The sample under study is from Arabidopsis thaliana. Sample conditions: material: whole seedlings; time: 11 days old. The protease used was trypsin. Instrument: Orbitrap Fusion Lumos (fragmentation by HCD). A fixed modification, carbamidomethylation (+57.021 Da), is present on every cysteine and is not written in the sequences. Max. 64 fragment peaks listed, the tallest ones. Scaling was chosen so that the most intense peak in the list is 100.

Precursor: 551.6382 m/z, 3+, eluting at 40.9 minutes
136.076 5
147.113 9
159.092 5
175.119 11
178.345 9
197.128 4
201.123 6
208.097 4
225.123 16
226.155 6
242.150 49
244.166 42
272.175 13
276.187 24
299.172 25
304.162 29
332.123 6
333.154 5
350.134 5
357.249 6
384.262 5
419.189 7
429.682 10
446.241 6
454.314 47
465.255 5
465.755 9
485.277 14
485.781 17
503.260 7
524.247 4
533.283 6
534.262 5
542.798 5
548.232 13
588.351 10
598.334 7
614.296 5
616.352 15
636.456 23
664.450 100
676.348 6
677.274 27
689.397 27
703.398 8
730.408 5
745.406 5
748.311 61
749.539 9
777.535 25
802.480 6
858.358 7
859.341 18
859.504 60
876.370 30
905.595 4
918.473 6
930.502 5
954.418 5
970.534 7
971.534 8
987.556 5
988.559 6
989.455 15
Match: RAILPILQAEEDER
Reliability: confident, 99%
Mods: none | Molecular formula: C71H121N21O24 | Backbone bonds with an ion: 10 of 13 | Precursor neutral mass: 1651.893 Da
Fragment assignments: {"y1": 175.119, "b5²⁺": 276.187, "y2": 304.162, "y3": 419.189, "y7-H2O²⁺": 429.682, "b4": 454.314, "y4": 548.232, "a6": 636.456, "b6": 664.450, "y5": 677.274, "y6": 748.311, "a7": 749.539, "b7": 777.535, "y7-H2O": 858.358, "y7-NH3": 859.341, "y7": 876.370, "b8": 905.595, "y8": 989.455}
Probable second peptide in the scan: IQGIGAGFIPK/2 at m/z 550.83, with y1 147.113, b2 242.150, y2 244.166, b3 299.172, y3 357.249, y7 689.397, y8 802.480, y9 859.504, y10 987.556